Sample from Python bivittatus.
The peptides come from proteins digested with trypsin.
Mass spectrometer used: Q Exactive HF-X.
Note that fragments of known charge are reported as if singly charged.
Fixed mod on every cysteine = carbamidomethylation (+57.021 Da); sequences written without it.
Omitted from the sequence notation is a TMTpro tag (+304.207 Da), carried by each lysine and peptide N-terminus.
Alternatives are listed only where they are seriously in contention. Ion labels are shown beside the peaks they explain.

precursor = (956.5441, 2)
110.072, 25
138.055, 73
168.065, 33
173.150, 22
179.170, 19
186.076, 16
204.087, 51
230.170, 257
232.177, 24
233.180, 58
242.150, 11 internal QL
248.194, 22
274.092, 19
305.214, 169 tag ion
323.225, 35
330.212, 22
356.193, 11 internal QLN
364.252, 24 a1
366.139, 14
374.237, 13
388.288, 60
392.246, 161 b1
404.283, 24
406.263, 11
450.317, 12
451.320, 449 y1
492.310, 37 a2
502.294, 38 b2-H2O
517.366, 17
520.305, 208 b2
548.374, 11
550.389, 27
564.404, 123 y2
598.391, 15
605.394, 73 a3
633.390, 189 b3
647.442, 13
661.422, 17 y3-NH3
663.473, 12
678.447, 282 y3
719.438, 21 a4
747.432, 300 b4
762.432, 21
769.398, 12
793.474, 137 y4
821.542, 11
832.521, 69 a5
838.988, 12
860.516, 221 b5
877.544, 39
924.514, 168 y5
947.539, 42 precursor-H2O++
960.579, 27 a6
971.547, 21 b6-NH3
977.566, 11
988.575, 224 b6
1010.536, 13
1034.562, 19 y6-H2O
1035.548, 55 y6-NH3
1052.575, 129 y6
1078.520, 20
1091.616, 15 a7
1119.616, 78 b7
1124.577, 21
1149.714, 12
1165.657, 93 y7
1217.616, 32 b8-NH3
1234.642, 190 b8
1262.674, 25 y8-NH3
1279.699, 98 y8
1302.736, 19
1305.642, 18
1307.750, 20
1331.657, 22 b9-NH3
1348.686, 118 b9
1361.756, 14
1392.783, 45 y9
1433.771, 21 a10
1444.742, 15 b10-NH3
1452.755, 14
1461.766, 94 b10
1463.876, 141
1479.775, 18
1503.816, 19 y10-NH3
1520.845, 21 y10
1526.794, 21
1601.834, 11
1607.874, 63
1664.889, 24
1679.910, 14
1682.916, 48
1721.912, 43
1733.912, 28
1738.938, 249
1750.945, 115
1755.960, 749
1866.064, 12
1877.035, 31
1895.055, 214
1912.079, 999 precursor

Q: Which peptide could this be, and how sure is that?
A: SQLNLQMDNLK, probability 0.99

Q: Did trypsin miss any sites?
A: No missed sites.

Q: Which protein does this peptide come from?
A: Uncharacterized protein LOC103051937 (LOC103051937, A0A9F5J8E0), residues 346 to 356.